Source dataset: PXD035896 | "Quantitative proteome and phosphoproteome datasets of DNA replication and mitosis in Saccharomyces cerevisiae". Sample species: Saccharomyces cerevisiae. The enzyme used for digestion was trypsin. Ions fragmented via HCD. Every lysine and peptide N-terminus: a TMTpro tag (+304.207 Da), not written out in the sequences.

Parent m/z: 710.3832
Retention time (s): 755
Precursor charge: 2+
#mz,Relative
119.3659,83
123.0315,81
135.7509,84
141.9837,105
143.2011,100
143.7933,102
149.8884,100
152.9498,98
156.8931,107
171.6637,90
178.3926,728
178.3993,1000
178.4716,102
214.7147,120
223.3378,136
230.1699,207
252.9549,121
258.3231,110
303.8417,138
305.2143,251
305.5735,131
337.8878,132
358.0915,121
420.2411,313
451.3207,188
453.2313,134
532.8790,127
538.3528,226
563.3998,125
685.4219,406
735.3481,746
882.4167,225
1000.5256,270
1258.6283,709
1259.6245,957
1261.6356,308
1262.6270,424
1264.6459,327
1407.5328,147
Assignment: DAEDFSK
Probability: 0.95
Modified residues: only the fixed ones; Chemical formula: C50[13C]14H100N10[15N]4O21; Calculated mass: 1418.7539 Da; Organism: Saccharomyces cerevisiae; Measured neutral mass: 1418.752 Da
Peak identities:
ion	m/z
tag ion	305.21
b1	420.24
y1	451.32
y2	538.35
y3	685.42
b4	735.35
b5	882.42
y6	1000.53